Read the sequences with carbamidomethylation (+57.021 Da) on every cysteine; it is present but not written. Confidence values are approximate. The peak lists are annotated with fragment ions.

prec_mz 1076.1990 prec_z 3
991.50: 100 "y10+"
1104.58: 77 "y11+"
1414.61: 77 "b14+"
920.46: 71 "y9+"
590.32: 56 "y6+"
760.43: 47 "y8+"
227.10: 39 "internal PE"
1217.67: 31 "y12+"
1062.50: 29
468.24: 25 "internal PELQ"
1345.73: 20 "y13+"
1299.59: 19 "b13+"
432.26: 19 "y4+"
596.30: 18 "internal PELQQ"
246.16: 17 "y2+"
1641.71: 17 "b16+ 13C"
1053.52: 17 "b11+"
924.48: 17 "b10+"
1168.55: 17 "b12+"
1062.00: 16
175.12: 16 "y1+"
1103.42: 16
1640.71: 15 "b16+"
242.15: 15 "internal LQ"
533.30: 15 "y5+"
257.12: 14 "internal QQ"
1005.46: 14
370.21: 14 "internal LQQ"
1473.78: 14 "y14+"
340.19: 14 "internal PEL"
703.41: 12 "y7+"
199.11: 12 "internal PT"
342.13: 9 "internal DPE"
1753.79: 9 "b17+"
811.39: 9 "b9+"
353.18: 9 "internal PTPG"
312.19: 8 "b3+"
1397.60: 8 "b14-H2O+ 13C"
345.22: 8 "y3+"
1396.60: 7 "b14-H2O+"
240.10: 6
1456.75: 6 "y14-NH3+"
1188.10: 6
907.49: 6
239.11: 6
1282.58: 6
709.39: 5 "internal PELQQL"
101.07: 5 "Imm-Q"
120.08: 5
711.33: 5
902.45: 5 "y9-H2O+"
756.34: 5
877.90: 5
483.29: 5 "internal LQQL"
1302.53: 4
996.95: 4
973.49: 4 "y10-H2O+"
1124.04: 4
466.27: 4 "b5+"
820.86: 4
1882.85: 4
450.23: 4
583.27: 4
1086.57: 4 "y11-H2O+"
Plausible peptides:
1. LPTPGSSGNIEDMDPELQQLLACGLGTSVAR 98%
Chemical formula: C135H224N38O49S2 | Precursor mass error: +3.3 ppm | Taxon: Homo sapiens | Measured neutral mass: 3225.575 Da | Order taken from the database: L1-T3, P4-G5, S6-N9, P15-E16

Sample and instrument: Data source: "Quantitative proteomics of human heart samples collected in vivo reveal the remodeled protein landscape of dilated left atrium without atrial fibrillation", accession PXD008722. In terms of species, the sample is from Homo sapiens. Experimental condition: material: right atrium biopsy; clinical group: mitral valve regurgitation; fraction: 3. Proteolysis was carried out with trypsin. Instrument: Q Exactive (fragmentation by HCD).